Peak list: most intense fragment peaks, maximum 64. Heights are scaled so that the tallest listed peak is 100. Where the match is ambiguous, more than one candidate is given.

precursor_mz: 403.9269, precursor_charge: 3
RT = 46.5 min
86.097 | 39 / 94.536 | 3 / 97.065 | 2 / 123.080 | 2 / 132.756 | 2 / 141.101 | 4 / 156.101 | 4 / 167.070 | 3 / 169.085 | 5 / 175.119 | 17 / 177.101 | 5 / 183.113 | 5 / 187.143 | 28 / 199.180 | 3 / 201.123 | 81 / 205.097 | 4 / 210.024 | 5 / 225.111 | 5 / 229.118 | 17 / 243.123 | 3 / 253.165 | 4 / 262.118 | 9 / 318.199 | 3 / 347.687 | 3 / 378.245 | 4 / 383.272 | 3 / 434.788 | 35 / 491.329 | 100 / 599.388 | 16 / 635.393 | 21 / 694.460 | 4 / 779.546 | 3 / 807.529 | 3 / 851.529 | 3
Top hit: DLLLRPTLLR (confidence 0.99)
Molecular formula: C55H100N16O14; Precursor mass error: -1.3 ppm; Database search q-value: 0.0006; Source protein: Condensation domain-containing protein involved in non-ribosomal peptide synthesis (RAM_31965, A0A9R0P1Z3); Species: Amycolatopsis mediterranei; Measured neutral mass: 1208.759 Da; Stretches of unproven order: D1-L2, P6-L9
Fragment matches:
- 175.119: y1 +R
- 599.388: y5
- 378.245: y6++ +R
- 434.788: y7++ +L
- 491.329: y8++ +L
- 229.118: b2 +DL
- 383.272: y3-H2O
- 201.123: a2
- 86.097: L/I immonium

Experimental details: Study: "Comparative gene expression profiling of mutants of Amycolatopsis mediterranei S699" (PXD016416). Biological source: Amycolatopsis mediterranei S699. The sample: material: cells. Peptides were generated by digestion with trypsin. MS instrument: Q Exactive.